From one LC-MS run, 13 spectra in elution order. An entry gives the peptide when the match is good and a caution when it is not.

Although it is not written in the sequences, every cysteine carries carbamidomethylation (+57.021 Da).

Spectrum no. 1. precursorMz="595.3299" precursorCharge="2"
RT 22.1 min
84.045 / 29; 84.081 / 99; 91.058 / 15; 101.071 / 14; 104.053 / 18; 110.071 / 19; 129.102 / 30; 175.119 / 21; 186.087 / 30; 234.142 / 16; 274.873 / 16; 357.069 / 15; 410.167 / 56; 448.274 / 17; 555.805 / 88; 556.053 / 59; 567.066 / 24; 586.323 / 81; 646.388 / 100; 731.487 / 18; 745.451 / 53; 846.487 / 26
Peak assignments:
y2 +SK	234.14
y5 +GLK[+114.0429]	646.39
y6 +V	745.45
b2 +QG	186.09
y1-H2O	129.10
a1	101.07
precursor-H2O++	586.32
immonium Q-NH3	84.05
immonium K-NH3	84.08
Rank 1: QGSATVGLK[+114.0429]SK
Conf.: 0.90

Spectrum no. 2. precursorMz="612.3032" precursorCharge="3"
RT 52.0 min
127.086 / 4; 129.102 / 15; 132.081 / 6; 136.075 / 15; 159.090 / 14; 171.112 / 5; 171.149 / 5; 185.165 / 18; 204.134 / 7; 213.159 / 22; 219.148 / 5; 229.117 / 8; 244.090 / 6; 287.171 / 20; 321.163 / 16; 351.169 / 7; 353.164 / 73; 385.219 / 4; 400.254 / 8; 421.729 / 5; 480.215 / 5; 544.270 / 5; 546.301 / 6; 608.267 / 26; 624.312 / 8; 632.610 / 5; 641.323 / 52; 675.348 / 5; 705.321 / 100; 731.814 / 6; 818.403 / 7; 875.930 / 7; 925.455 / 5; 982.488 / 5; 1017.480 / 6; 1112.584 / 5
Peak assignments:
y2 +GK	204.13
y3 +M[+15.9949]	351.17
y4 +E	480.22
y6 +GA	608.27
y7 +P	705.32
y7++	353.16
y8 +L	818.40
b2 +QD	244.09
y1-H2O	129.10
y3-CH4SO	287.17
y6-CH4SO	544.27
y7-CH4SO	641.32
y7-CH4SO++	321.16
b5-H2O	624.31
b9-H2O	1112.58
internal VE	229.12
internal VGK[+114.0429]F	546.30
Rank 1: QDVGK[+114.0429]FVELPGAEM[+15.9949]GK
Conf.: 0.90

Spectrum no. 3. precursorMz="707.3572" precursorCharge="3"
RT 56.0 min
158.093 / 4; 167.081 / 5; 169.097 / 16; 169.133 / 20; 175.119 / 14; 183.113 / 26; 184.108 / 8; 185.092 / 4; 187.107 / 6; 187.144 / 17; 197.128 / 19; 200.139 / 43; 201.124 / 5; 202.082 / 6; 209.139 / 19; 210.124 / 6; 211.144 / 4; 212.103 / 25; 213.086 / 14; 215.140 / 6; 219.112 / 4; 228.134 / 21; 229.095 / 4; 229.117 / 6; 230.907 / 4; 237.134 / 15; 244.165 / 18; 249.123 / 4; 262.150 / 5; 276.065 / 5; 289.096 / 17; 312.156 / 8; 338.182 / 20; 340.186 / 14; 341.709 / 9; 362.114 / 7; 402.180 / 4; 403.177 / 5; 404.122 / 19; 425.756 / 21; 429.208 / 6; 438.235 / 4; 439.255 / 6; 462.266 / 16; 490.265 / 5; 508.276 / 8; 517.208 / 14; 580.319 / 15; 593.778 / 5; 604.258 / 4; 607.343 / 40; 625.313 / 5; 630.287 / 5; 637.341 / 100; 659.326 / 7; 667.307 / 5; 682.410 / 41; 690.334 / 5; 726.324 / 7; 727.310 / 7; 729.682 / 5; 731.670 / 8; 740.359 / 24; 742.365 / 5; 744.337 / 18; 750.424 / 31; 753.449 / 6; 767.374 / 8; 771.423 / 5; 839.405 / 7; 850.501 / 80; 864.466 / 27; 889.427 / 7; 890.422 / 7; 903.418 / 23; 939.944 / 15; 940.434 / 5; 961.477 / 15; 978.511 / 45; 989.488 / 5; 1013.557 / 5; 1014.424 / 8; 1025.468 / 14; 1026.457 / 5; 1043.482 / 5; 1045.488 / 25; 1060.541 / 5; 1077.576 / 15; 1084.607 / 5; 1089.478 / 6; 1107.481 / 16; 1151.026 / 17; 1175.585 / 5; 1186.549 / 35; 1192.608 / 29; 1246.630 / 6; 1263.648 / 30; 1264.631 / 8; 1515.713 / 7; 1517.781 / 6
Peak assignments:
y1 +R	175.12
y2 +Y	338.18
y3 +K[+114.0429]	580.32
y4 +G	637.34
y5 +L	750.42
y6 +N	864.47
y7 +N	978.51
y8 +V	1077.58
y9 +D	1192.61
y10 +A	1263.65
y14++	890.42
b2 +QV	228.13
b6	744.34
b9 +LAD	1043.48
y1-NH3	158.09
y7-NH3	961.48
y9-NH3	1175.59
b2-H2O	210.12
b4-H2O	438.24
b6-H2O	726.32
b6-NH3	727.31
b7-H2O	839.41
b9-H2O	1025.47
b9-NH3	1026.46
a2	200.14
internal CQL	402.18
internal DCQ	404.12
internal IDCQ	517.21
Rank 1: QVIDCQLADVNNLGK[+114.0429]YR
Conf.: 0.99

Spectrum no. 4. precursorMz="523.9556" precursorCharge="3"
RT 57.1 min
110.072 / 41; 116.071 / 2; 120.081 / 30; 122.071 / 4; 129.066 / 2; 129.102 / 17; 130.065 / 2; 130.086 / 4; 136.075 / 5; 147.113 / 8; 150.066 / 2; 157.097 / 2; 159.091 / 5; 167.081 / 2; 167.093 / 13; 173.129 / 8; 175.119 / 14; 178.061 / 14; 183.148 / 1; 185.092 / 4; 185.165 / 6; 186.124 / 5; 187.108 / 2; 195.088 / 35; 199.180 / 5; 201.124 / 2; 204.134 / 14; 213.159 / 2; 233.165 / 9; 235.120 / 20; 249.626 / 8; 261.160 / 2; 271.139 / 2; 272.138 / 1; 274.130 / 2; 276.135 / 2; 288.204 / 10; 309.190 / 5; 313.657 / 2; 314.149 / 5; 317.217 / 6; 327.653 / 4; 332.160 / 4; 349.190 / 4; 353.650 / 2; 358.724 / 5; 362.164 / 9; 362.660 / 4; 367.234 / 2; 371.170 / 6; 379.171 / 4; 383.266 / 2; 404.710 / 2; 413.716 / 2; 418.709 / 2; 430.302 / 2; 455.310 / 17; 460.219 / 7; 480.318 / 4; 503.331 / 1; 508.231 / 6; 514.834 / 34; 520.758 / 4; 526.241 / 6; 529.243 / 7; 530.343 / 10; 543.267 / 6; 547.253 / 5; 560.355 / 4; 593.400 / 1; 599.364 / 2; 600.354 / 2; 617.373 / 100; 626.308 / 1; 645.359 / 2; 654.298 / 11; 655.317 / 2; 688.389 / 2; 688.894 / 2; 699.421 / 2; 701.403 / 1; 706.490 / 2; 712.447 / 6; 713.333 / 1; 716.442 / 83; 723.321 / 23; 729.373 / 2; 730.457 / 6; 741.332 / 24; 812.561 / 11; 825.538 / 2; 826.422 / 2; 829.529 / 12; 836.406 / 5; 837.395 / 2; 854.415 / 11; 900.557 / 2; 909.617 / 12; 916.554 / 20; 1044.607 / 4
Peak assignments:
y1 +R	175.12
y2 +L	288.20
y3 +K[+114.0429]	530.34
y4 +S	617.37
y4++	309.19
y5 +V	716.44
y5++	358.72
y6 +L	829.53
y7 +S	916.55
y8 +Q	1044.61
y11++ +PSF	688.39
b2 +GH	195.09
b4 +PS	379.17
b5 +F	526.24
b6 +Q	654.30
b6++	327.65
b7 +S	741.33
b7++	371.17
b8 +L	854.42
b10++ +VS	520.76
y4-H2O	599.36
y4-NH3	600.35
y5-NH3	699.42
b3-H2O	274.13
b5-H2O	508.23
b7-H2O	723.32
b7-H2O++	362.16
b7-NH3++	362.66
b8-H2O	836.41
b8-NH3	837.40
b8-H2O++	418.71
a2	167.09
a6	626.31
a7	713.33
a8	826.42
internal PS-CO	157.10
internal PS-H2O	167.08
internal SL-CO	173.13
internal PS	185.09
internal LV-CO	185.17
internal VS	187.11
internal SL	201.12
internal LV	213.16
internal FQ	276.14
internal PSF-H2O	314.15
internal PSF	332.16
internal PSFQ	460.22
internal PSFQS	547.25
immonium H	110.07
immonium F	120.08
y11++ iso1	688.89
Rank 1: GHPSFQSLVSK[+114.0429]LR
Conf.: 0.99
Likely interfering peptide: HPGLVLILGK/2 at m/z 523.84, with y1 147.11, y2 204.13, b2 235.12, y3 317.22, y4 430.30, b7 730.46, y8 812.56, y9 909.62

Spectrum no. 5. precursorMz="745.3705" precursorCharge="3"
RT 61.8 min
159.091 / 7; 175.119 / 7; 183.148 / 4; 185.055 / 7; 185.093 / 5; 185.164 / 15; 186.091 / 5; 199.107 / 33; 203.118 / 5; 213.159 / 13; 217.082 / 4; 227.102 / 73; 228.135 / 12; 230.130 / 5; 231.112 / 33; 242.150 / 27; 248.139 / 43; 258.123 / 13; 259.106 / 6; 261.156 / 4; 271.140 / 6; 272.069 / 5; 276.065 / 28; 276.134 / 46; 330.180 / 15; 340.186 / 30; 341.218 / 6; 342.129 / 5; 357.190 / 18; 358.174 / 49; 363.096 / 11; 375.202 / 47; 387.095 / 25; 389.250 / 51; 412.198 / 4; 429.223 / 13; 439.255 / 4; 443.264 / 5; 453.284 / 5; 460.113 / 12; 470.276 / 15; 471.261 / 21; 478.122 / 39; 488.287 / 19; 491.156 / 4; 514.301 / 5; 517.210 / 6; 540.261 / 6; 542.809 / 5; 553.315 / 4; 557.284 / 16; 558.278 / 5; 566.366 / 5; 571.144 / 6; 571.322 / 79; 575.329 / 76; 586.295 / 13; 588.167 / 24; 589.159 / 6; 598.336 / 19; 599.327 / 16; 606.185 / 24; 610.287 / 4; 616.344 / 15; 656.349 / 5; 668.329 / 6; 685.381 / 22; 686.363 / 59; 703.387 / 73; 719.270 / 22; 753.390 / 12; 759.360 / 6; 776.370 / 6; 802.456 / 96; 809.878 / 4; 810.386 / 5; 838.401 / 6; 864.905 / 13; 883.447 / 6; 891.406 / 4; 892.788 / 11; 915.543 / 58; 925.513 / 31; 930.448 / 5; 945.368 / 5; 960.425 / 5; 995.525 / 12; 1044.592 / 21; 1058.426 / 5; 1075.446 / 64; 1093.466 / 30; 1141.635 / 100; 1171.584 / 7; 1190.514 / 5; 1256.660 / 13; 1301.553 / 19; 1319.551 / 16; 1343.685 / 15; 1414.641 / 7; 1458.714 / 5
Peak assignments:
y2 +K[+114.0429]K	389.25
y3 +W	575.33
y4 +Q	703.39
y5 +V	802.46
y6 +L	915.54
y8 +PE	1141.64
y8++	571.32
y9 +D	1256.66
y10 +S	1343.69
y11 +D	1458.71
y12++ +C	809.88
y14++ +LQ	930.45
b2 +QF	276.13
b3 +V	375.20
b4 +L	488.29
b5 +Q	616.34
b6 +C	776.37
b7 +D	891.41
b9 +SD	1093.47
b10 +P	1190.51
b11 +E	1319.55
y4-H2O	685.38
y4-NH3	686.36
y13-H2O++	864.91
b2-H2O	258.12
b2-NH3	259.11
b3-H2O	357.19
b3-NH3	358.17
b4-H2O	470.28
b4-NH3	471.26
b5-H2O	598.34
b8-H2O	960.43
b9-H2O	1075.45
b11-H2O	1301.55
b12-H2O	1414.64
a2	248.14
internal VL-CO	185.16
internal PE-CO	199.11
internal VL	213.16
internal PE	227.10
internal VQ	228.14
internal LQ	242.15
internal CD	276.07
internal PEL	340.19
internal VLQ	341.22
internal DPE	342.13
internal CDS	363.10
internal WK[+114.0429]	429.22
internal PELV	439.26
internal CDSD	478.12
internal QCDS	491.16
internal LQCD	517.21
internal QWK[+114.0429]	557.28
internal VQWK[+114.0429]	656.35
internal PELVQW	753.39
immonium W	159.09
y12++ iso1	810.39
Rank 1: QFVLQCDSDPELVQWK[+114.0429]K
Conf.: 0.99

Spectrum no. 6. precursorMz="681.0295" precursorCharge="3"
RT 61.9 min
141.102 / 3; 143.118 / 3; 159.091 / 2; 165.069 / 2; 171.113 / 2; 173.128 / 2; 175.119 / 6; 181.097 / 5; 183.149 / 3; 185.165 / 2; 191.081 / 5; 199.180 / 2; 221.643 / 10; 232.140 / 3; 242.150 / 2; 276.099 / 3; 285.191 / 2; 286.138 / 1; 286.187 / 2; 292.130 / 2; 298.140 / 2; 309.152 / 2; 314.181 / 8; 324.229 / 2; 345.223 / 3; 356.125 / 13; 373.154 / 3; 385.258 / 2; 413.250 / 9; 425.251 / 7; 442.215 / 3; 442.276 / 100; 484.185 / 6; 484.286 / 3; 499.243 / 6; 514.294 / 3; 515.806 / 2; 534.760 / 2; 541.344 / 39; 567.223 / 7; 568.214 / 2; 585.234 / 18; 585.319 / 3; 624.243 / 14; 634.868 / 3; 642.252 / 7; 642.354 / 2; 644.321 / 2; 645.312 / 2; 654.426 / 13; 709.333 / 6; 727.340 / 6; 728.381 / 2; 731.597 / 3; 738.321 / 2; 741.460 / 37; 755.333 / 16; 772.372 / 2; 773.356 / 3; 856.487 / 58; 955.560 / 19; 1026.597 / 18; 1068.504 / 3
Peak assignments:
y1 +R	175.12
y2 +G	232.14
y3 +I	345.22
y4 +P	442.28
y4++	221.64
y5 +V	541.34
y6 +L	654.43
y7 +S	741.46
y8 +D	856.49
y9 +V	955.56
y10 +A	1026.60
y11++ +K[+114.0429]	634.87
y4-NH3	425.25
b3-H2O	356.13
b4-H2O	484.19
b5-H2O	585.23
b6-H2O	642.25
b7-H2O	755.33
b8-H2O++	499.24
b9-H2O	1068.50
b9-H2O++	534.76
internal GI-CO	143.12
internal GI	171.11
internal M[+15.9949]Q	276.10
internal AVD	286.14
internal K[+114.0429]A-CO	286.19
internal K[+114.0429]A	314.18
internal PM[+15.9949]Q	373.15
internal GIK[+114.0429]	413.25
internal GIK[+114.0429]A	484.29
internal TGIK[+114.0429]	514.29
Rank 1: EPM[+15.9949]QTGIK[+114.0429]AVDSLVPIGR
Conf.: 0.80
Also possible: EPM[+15.9949]QTGLK[+114.0429]AVDSLVPIGR (0.15)
I/L variants: identical fragment masses.

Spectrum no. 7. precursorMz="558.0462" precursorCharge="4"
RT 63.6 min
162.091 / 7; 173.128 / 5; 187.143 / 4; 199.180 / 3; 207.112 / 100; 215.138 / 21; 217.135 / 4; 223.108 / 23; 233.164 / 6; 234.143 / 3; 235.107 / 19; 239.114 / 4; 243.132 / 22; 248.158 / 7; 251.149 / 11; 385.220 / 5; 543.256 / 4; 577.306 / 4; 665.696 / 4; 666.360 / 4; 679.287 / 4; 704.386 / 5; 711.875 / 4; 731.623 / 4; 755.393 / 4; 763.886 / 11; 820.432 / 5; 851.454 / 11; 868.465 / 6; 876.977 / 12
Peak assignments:
y2 +TK	248.16
y3 +H	385.22
y6 +EQL	755.39
y11++	763.89
y12++ +L	820.43
y13++ +I	876.98
y15+++ +LE	665.70
b2 +SF	235.11
y13-NH3++	868.47
a2	207.11
internal LE-CO	215.14
internal HT	239.11
internal LE	243.13
internal LH	251.15
Rank 1: SFLEILHTYQK[+114.0429]EQLHTK
Conf.: 0.90

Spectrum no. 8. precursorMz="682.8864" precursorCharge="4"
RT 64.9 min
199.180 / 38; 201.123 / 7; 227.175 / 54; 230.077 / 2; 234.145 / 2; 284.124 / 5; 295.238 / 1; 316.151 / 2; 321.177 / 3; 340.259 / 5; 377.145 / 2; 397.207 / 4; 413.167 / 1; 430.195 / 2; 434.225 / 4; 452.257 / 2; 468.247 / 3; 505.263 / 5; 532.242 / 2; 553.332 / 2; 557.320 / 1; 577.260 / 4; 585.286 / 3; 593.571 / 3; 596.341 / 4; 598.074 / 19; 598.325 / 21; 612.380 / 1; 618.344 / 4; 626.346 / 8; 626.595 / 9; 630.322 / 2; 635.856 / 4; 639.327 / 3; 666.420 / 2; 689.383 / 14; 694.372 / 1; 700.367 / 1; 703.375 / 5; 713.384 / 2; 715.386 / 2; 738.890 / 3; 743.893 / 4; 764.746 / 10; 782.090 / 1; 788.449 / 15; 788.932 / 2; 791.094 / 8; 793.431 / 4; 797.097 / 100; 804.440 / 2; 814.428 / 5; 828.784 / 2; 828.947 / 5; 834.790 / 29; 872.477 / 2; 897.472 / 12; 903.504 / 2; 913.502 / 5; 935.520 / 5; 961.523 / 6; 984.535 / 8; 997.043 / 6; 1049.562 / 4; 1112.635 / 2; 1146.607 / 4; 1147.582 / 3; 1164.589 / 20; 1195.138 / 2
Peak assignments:
y2 +SK	234.15
y3 +S	321.18
y5 +YT	585.29
y6 +K	713.38
y7 +T	814.43
y8 +V	913.50
y9 +A	984.54
y10 +K	1112.64
y12++ +GT	635.86
y13++ +E	700.37
y14++ +S	743.89
y15++ +V	793.43
y16++ +A	828.95
y17++ +H	897.47
y18++ +K	961.52
y19++ +A	997.04
y22++ +GEL	1146.61
y22+++	764.75
y23++ +P	1195.14
y23+++	797.10
y23++++	598.07
y24+++ +L	834.79
y24++++	626.35
y25+++ +L	872.48
b2 +LL	227.18
b3 +L	340.26
a2	199.18
internal VT	201.12
internal PGE	284.12
internal VSE	316.15
internal LPGE	397.21
internal PGELA	468.25
internal PGELAK	596.34
y23++++ iso1	598.33
y24++++ iso1	626.60
Rank 1: LLLPGELAKHAVSEGTKAVTKYTSSK
Conf.: 0.99

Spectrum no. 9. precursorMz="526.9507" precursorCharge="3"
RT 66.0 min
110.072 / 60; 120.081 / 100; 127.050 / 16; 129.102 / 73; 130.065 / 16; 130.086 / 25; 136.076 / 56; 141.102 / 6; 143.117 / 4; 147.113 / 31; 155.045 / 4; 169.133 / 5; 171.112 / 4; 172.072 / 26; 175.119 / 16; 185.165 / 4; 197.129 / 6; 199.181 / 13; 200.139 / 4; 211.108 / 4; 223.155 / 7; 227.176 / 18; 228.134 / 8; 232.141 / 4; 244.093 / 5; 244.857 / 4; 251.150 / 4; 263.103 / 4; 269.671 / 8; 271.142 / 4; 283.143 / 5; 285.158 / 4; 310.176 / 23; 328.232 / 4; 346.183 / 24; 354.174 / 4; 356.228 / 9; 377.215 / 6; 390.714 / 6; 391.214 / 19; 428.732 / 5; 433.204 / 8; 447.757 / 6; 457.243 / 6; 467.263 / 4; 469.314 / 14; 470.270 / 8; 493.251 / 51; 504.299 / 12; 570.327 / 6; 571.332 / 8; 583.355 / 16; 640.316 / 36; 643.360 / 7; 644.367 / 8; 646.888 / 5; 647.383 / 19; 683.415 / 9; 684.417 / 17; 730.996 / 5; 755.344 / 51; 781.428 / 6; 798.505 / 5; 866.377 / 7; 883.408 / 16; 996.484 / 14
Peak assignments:
y1 +R	175.12
y2 +G	232.14
y3 +N	346.18
y4 +F	493.25
y5 +F	640.32
y6 +D	755.34
y7 +Q	883.41
y8 +L	996.48
b2 +VQ	228.13
b3 +K[+114.0429]	470.27
b4 +L	583.36
y7-NH3	866.38
y7-H2O++	433.20
b2-NH3	211.11
a2	200.14
internal K[+114.0429]LL	469.31
immonium F	120.08
Rank 1: VQK[+114.0429]LLQDFFNGR
Conf.: 0.99

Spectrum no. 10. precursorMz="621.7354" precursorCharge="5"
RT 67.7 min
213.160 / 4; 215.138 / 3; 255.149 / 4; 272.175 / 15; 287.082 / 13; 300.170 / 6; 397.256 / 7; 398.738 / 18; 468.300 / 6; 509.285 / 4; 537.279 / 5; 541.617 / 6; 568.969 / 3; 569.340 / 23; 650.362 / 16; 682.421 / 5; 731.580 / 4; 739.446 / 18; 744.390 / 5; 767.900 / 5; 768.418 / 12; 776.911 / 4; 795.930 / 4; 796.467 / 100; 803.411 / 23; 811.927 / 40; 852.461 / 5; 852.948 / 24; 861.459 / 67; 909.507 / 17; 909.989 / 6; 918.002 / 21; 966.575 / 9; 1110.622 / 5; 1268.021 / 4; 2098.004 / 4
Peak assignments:
y3 +HLK	397.26
y5 +TA	569.34
y6 +L	682.42
y7 +G	739.45
y8 +G	796.47
y8++	398.74
y10 +GL	966.58
y12 +GS	1110.62
b2 +WL	300.17
b13++	811.93
b13+++	541.62
b14++ +V	861.46
b15++ +I	918.00
y16-H2O++	768.42
b12-NH3++	767.90
b13-NH3++	803.41
b14-H2O++	852.46
b14-NH3++	852.95
a2	272.18
internal VI	213.16
internal LT	215.14
Rank 1: WLLQHTEYRPQVAVICGSGLGGLTAHLK
Conf.: 0.90

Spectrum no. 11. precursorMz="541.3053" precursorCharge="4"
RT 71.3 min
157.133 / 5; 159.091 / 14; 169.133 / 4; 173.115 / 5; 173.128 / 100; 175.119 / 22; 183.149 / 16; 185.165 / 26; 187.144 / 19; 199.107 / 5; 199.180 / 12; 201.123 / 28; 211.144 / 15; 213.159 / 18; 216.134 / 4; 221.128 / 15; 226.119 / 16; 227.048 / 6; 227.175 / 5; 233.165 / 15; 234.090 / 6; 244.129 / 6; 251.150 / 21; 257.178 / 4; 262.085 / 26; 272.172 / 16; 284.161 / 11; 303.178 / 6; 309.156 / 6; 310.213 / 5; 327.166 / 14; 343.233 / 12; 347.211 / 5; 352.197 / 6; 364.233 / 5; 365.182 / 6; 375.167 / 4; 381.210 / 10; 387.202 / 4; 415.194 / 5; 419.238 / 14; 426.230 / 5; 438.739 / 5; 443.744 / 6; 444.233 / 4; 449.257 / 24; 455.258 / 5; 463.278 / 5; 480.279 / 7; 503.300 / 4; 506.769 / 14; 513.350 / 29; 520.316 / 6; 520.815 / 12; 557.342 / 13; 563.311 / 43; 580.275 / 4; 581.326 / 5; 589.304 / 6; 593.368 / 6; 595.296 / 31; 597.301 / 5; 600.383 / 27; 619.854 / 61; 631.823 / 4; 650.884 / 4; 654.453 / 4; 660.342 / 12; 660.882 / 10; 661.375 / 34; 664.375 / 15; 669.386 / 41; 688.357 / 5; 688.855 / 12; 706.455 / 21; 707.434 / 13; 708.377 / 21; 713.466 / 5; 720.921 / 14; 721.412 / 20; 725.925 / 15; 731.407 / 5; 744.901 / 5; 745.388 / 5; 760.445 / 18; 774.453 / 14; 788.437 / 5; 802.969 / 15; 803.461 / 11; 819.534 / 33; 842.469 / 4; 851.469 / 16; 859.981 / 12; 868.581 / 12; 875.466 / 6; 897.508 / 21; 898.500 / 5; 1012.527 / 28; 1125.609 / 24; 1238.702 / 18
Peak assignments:
y1 +R	175.12
y2 +P	272.17
y3 +F	419.24
y4 +K[+114.0429]	661.38
y4+++	221.13
y5 +V	760.45
y6 +H	897.51
y6++	449.26
y7 +D	1012.53
y7++	506.77
y8 +L	1125.61
y8++	563.31
y9 +I	1238.70
y9++	619.85
y10++ +V	669.39
y11++ +L	725.93
y12++ +P	774.45
y13++ +G	802.97
y14++ +N	859.98
b2 +TV	201.12
y10-NH3++	660.88
y14-NH3++	851.47
b4-H2O	327.17
b5-H2O	426.23
b7-H2O	597.30
a2	173.13
internal PL-CO	183.15
internal LV-CO	185.17
internal IL-CO	199.18
internal PL	211.14
internal LV	213.16
internal VSG-H2O	226.12
internal IL	227.18
internal VSG	244.13
internal PLV	310.21
Rank 1: TVSGVNGPLVILDHVK[+114.0429]FPR
Conf.: 0.99

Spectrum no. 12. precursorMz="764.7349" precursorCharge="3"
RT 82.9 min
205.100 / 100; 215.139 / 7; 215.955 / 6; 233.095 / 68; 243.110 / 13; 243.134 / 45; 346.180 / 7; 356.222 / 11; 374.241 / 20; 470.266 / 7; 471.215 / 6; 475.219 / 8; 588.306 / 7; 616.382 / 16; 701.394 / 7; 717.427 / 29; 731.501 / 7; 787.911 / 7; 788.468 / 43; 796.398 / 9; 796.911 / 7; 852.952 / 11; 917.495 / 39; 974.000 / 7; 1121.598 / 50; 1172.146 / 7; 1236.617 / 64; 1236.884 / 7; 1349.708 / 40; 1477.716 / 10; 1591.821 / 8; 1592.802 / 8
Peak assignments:
y3 +NIK	374.24
y4 +K[+114.0429]	616.38
y5 +T	717.43
y6 +A	788.47
y7 +E	917.50
y9 +GF	1121.60
y10 +D	1236.62
y11 +L	1349.71
y13 +NQ	1591.82
y13++	796.40
y14++ +L	852.95
y16++ +EL	974.00
b2 +TM	233.10
b3 +L	346.18
b4 +E	475.22
b5 +L	588.31
b6 +L	701.39
a2	205.10
internal LE-CO	215.14
internal NQ	243.11
internal LE	243.13
Rank 1: TMLELLNQLDGFEATK[+114.0429]NIK
Conf.: 0.99

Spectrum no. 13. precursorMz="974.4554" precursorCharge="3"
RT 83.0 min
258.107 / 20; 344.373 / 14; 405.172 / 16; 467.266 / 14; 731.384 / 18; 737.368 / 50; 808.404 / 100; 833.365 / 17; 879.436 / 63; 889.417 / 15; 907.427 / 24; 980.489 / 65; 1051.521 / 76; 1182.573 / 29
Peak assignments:
y7	737.37
y8 +A	808.40
y9 +A	879.44
y10 +T	980.49
y11 +A	1051.52
y12 +M	1182.57
b6	907.43
b3-H2O	467.27
b6-H2O	889.42
internal EQ	258.11
Rank 1: EK[+114.0429]LCYVALDFEQEMATAASSSSLEK
Conf.: 0.90

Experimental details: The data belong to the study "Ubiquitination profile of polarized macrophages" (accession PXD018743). Species of origin: Mus musculus. Digestion: trypsin. These are HCD spectra acquired on Q Exactive.